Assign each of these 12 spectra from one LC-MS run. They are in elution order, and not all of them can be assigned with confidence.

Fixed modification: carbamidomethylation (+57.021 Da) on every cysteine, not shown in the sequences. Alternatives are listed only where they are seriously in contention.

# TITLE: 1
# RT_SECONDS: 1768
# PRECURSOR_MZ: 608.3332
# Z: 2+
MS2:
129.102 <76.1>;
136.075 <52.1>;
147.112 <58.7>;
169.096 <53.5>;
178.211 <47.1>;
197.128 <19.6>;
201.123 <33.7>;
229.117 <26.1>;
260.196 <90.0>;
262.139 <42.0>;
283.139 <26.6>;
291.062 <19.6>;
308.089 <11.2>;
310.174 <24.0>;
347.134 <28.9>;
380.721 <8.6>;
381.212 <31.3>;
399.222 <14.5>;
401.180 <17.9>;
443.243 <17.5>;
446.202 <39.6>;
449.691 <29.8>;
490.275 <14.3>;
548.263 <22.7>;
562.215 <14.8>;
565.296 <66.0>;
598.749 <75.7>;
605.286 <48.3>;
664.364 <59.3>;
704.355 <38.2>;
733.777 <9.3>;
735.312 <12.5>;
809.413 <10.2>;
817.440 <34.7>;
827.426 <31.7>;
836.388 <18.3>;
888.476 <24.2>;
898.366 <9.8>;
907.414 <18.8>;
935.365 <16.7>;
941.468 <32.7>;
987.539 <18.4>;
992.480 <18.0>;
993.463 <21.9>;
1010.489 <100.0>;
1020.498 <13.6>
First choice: EVVALVGESGAGK
Estimated probability: 0.99
Not ruled out: nothing close
Interpreted peaks: 147.112 = y1 | 548.263 = y6 | 605.286 = y7 | 704.355 = y8 | 817.440 = y9 | 888.476 = y10 | 987.539 = y11 | 229.117 = b2 | 399.222 = b4 | 129.102 = y1-H2O | 310.174 = b3-H2O | 381.212 = b4-H2O | 201.123 = a2

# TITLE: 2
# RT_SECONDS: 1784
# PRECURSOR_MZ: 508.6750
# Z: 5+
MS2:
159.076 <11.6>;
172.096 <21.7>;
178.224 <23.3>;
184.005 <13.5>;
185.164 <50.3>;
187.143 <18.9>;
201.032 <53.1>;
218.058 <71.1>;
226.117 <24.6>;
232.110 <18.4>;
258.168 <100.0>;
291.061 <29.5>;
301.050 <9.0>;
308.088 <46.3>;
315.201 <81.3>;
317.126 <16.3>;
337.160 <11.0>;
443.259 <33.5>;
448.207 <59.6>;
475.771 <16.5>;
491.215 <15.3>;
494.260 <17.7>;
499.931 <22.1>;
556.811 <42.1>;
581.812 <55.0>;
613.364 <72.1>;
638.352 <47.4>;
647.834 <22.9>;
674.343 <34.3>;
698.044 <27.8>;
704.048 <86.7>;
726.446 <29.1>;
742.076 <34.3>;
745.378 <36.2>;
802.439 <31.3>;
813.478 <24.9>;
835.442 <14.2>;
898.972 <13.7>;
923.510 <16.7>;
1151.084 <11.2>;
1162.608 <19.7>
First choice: GCVLGAHAVVKGDIPDHSIAVGAPAK
Estimated probability: 0.90
Not ruled out: nothing close
Interpreted peaks: 315.201 = y3 | 443.259 = y5 | 613.364 = y7 | 726.446 = y8 | 813.478 = y9 | 475.771 = y10^2 | 1162.608 = y12 | 581.812 = y12^2 | 638.352 = y13^2 | 704.048 = y22^3 | 218.058 = b2 | 317.126 = b3 | 226.117 = int GAP | 337.160 = int GAHA

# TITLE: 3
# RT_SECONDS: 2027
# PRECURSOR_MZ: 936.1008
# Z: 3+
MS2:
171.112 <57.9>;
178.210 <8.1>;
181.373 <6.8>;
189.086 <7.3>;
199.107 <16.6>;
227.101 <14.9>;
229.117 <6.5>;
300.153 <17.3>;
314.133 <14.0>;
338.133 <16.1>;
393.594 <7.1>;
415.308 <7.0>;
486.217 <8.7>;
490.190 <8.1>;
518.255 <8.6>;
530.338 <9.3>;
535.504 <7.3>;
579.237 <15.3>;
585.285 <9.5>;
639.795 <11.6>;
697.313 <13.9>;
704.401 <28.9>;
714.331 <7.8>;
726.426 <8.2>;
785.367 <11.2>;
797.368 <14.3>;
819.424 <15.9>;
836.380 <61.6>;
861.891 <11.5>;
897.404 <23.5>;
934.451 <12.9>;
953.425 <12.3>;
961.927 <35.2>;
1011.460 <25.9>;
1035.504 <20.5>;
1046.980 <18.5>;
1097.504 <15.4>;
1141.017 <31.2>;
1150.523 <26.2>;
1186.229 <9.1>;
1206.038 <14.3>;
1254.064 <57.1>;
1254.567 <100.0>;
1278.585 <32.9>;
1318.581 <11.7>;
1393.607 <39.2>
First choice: AVEPESTAVEAESLDGADTDDSSGGKLR
Estimated probability: 0.99
Not ruled out: nothing close
Interpreted peaks: 530.338 = y5 | 704.401 = y7 | 819.424 = y8 | 934.451 = y9 | 1035.504 = y10 | 518.255 = y10^2 | 1150.523 = y11 | 1278.585 = y13 | 639.795 = y13^2 | 1393.607 = y14 | 697.313 = y14^2 | 797.368 = y16^2 | 861.891 = y17^2 | 897.404 = y18^2 | 961.927 = y19^2 | 1011.460 = y20^2 | 1046.980 = y21^2 | 1097.504 = y22^2 | 1141.017 = y23^2 | 1254.064 = y25^2 | 836.380 = y25^3 | 1318.581 = y26^2 | 171.112 = b2 | 300.153 = b3 | 714.331 = b7 | 785.367 = b8 | 189.086 = int ST | 199.107 = int EP-CO | 227.101 = int EP | 229.117 = int VE | 314.133 = int PES | 486.217 = int PESTA | 585.285 = int PESTAV | 1254.567 = y25^2 13C

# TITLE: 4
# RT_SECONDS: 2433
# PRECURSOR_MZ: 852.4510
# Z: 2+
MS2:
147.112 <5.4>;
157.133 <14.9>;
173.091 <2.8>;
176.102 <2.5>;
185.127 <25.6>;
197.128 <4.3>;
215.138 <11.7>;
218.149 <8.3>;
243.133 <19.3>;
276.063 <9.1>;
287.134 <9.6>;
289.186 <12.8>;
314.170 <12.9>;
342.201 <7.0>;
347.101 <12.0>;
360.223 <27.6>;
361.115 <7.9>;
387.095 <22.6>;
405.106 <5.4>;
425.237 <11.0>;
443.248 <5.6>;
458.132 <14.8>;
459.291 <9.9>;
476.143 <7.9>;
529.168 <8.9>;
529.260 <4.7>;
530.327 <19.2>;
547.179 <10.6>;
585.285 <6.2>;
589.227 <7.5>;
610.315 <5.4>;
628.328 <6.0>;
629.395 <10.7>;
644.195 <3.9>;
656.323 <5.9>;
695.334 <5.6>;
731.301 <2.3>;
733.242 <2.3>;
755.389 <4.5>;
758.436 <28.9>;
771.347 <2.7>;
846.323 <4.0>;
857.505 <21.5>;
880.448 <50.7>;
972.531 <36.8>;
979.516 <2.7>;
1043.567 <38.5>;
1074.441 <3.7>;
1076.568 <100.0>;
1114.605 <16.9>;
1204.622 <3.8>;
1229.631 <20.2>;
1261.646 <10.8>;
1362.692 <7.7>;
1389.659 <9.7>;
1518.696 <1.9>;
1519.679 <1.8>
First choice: ELVTGQPVPSTYLGSR
Estimated probability: 0.90
Not ruled out: nothing close
Interpreted peaks: 880.448 = y8 | 979.516 = y9 | 1076.568 = y10 | 1204.622 = y11 | 1261.646 = y12 | 1362.692 = y13 | 243.133 = b2 | 342.201 = b3 | 443.248 = b4 | 628.328 = b6 | 425.237 = b4-H2O | 610.315 = b6-H2O | 215.138 = a2 | 287.134 = int TGQ

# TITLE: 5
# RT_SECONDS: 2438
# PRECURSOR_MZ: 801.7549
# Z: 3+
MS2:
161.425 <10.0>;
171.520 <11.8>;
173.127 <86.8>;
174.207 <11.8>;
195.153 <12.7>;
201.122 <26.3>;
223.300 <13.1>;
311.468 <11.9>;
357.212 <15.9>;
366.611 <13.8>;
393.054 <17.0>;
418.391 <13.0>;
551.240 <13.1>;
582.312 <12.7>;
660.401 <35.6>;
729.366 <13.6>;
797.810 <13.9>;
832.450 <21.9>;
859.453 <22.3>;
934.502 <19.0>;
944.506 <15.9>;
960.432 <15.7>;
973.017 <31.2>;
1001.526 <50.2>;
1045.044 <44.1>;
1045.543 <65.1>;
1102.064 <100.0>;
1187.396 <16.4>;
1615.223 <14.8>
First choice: SINSGGAVLRIETGDTGDTVITAR
Estimated probability: 0.90
Not ruled out: nothing close
Interpreted peaks: 660.401 = y6 | 832.450 = y8 | 859.453 = y16^2 | 944.506 = y18^2 | 973.017 = y19^2 | 1001.526 = y20^2 | 1045.044 = y21^2 | 1102.064 = y22^2 | 201.122 = b2 | 173.127 = a2 | 1045.543 = y21^2 13C

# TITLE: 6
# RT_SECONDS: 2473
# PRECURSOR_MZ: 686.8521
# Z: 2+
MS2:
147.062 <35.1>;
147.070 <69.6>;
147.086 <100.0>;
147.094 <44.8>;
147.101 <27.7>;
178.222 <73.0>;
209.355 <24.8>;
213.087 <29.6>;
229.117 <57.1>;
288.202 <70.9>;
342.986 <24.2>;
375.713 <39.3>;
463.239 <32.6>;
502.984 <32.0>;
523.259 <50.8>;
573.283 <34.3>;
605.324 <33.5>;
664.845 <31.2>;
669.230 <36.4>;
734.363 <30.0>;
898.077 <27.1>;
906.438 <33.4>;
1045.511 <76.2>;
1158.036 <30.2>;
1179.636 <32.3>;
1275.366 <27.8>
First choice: LDVPDVETTDIR
Estimated probability: 0.90
Not ruled out: nothing close
Interpreted peaks: 288.202 = y2 | 605.324 = y5 | 734.363 = y6 | 1045.511 = y9 | 523.259 = y9^2 | 229.117 = b2

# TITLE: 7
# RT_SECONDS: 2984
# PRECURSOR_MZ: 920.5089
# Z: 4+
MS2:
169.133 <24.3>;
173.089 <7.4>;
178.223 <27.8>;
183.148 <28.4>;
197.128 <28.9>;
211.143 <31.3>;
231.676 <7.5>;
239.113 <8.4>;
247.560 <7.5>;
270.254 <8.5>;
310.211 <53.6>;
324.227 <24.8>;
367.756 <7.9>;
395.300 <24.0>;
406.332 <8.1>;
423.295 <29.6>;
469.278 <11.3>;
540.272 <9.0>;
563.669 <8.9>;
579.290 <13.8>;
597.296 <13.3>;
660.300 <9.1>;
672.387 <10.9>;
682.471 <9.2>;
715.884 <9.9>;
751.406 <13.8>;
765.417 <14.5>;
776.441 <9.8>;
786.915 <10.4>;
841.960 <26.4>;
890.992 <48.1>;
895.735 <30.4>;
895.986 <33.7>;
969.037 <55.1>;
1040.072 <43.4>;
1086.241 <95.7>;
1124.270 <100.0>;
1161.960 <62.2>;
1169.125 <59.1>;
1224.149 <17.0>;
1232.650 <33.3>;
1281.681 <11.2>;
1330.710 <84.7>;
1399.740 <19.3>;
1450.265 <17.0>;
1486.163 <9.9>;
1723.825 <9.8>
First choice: VPLIGSTITHPVQGEAAAGVVMLRPASPGTGVIAGGAAR
Estimated probability: 0.90
Not ruled out: nothing close
Interpreted peaks: 1281.681 = y15 | 890.992 = y19^2 | 969.037 = y21^2 | 1040.072 = y23^2 | 1232.650 = y27^2 | 1330.710 = y29^2 | 1086.241 = y35^3 | 895.735 = y38^4 | 197.128 = b2 | 310.211 = b3 | 423.295 = b4 | 672.387 = b13^2 | 765.417 = b15^2 | 1224.149 = y27-NH3^2 | 169.133 = a2 | 395.300 = a4 | 183.148 = int PL-CO | 211.143 = int PL | 239.113 = int TH | 324.227 = int PLI | 895.986 = y38^4 13C

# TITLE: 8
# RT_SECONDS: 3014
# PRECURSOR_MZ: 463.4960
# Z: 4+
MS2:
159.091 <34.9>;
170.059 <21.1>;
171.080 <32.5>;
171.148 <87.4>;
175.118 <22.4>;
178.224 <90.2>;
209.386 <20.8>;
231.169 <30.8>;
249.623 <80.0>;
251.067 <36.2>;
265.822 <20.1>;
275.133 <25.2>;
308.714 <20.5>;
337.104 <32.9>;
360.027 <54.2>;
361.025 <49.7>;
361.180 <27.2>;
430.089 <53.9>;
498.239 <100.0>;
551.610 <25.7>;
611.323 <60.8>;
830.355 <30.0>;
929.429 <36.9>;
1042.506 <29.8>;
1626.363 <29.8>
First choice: VVWGREWDVLLHADR
Estimated probability: 0.90
Not ruled out: nothing close
Interpreted peaks: 175.118 = y1 | 361.180 = y3 | 498.239 = y4 | 249.623 = y4^2 | 611.323 = y5 | 551.610 = y13^3 | 171.148 = a2 | 159.091 = W immonium

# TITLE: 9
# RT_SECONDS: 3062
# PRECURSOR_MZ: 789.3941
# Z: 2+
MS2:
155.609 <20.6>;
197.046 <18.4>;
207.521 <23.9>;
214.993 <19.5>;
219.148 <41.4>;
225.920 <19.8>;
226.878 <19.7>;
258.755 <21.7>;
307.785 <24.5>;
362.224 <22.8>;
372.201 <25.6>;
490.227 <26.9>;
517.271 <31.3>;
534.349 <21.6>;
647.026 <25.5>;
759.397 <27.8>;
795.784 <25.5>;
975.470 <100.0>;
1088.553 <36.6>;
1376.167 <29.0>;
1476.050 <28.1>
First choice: VFNELSEELGGIDR
Estimated probability: 0.90
Not ruled out: nothing close
Interpreted peaks: 517.271 = y5 | 759.397 = y7 | 975.470 = y9 | 1088.553 = y10 | 490.227 = b4 | 219.148 = a2

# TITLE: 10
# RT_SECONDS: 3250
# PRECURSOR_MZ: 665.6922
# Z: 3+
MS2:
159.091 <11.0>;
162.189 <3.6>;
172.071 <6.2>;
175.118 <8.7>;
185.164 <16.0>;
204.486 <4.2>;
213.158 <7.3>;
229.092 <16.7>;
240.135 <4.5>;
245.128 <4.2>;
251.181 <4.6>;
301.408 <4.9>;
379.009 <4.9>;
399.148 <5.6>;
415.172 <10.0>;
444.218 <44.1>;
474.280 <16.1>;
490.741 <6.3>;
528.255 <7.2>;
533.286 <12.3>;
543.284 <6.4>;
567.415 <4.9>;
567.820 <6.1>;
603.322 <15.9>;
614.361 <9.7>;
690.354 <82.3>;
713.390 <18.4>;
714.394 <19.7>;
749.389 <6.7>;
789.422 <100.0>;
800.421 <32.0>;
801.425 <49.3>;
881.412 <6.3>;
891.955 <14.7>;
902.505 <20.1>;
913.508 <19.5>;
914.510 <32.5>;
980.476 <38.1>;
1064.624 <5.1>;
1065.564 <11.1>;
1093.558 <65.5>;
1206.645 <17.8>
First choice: VLDVAHSGSGGLIVSEWIR
Estimated probability: 0.99
Not ruled out: nothing close
Interpreted peaks: 175.118 = y1 | 474.280 = y3 | 603.322 = y4 | 690.354 = y5 | 789.422 = y6 | 902.505 = y7 | 749.389 = y14^2 | 891.955 = y17^2 | 213.158 = b2 | 980.476 = b11 | 490.741 = b11^2 | 1093.558 = b12 | 1206.645 = b13 | 185.164 = a2 | 1065.564 = a12 | 159.091 = W immonium
Likely co-fragmented peptide: NGGWLSGLVPGDR [z=2] - 172.071 = b2 | 229.092 = b3 | 415.172 = b4 | 444.218 = y4 | 528.255 = b5 | 543.284 = y5 | 713.390 = y7 | 800.421 = y8 | 913.508 = y9

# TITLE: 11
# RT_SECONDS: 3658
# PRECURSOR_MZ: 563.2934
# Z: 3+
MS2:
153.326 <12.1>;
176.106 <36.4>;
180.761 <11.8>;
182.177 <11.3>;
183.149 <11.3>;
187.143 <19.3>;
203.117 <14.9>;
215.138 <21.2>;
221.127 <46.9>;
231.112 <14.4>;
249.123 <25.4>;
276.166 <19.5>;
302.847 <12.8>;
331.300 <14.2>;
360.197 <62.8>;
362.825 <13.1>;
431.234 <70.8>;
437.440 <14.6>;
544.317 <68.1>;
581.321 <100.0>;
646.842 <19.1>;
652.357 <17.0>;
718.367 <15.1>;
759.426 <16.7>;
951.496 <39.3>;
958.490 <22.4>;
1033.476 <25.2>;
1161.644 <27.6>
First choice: FTFMPIGELWYRK
Estimated probability: 0.90
Not ruled out: nothing close
Interpreted peaks: 652.357 = y4 | 951.496 = y7 | 1161.644 = y9 | 581.321 = y9^2 | 646.842 = y10^2 | 249.123 = b2 | 231.112 = b2-H2O | 221.127 = a2
Likely co-fragmented peptide: TLLGEFADEGLLAGQR [z=3] - 215.138 = b2 | 360.197 = y3 | 431.234 = y4 | 544.317 = y5 | 958.490 = y9 | 1033.476 = b10

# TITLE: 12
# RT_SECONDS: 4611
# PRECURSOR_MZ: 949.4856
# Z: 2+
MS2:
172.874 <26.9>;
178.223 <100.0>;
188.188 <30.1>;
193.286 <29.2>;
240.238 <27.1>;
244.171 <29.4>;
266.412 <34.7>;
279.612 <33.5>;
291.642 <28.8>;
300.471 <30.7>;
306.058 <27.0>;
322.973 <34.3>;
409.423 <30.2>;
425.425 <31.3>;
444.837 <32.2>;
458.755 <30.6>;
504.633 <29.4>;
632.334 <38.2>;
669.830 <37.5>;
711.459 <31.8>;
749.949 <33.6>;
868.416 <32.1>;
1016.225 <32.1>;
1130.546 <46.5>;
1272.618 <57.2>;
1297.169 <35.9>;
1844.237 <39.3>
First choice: DVGAAVLAAYVYSLDNTR
Estimated probability: 0.60
Not ruled out: none of these (confidence 0.40)
Interpreted peaks: 868.416 = y7 | 1130.546 = y9 | 1272.618 = y11

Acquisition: The sample derives from Mycolicibacterium smegmatis. Sample details: material: cells; genotype: CarD-FLAG; treatment: anhydrotetracycline induction; dose: 1 ng/mL anhydrotetracycline; time: stationary phase (24 h); medium: Middlebrook 7H9 with 0.2% glycerol and 0.05% Tween 80; extract: anti-FLAG immunoprecipitation eluate. The protease used was trypsin. MS instrument: Orbitrap Fusion Lumos | fragmentation: HCD.